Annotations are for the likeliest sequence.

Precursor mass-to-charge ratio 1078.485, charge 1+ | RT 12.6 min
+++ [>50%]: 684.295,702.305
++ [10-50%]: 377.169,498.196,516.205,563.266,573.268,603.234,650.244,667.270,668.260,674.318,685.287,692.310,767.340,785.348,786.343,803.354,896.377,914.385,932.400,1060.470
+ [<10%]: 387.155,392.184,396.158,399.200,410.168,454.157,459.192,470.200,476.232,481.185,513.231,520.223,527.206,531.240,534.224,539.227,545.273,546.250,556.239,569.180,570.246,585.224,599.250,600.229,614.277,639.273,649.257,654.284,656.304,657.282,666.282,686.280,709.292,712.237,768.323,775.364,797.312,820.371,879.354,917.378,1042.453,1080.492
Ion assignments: 377.17 [y3], 476.23 [y4], 563.27 [y5], 692.31 [y6], 820.37 [y7], 387.16 [b4], 516.21 [b5], 603.23 [b6], 702.31 [b7], 803.35 [b8], 932.40 [b9], 546.25 [y5-NH3], 498.20 [b5-H2O], 585.22 [b6-H2O], 684.30 [b7-H2O], 685.29 [b7-NH3], 785.35 [b8-H2O], 914.39 [b9-H2O], 674.32 [a7], 775.36 [a8], 1060.47 [parent-H2O], 686.28 [b7-NH3 iso1]
Candidate: GNSQESVTEQ [99%]
PTMs: none
Calculated mass: 1077.4574 Da
Explained intensity: 60%
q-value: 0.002

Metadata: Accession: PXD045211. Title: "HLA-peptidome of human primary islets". The sample derives from Homo sapiens. Sample conditions: material: pancreatic islets; clinical group: non-diabetic donor; treatment: none (untreated); extract: HLA class I-bound peptides (W6/32 immunoprecipitation). No protease digestion was performed before the peptides were measured. The data come from timsTOF SCP.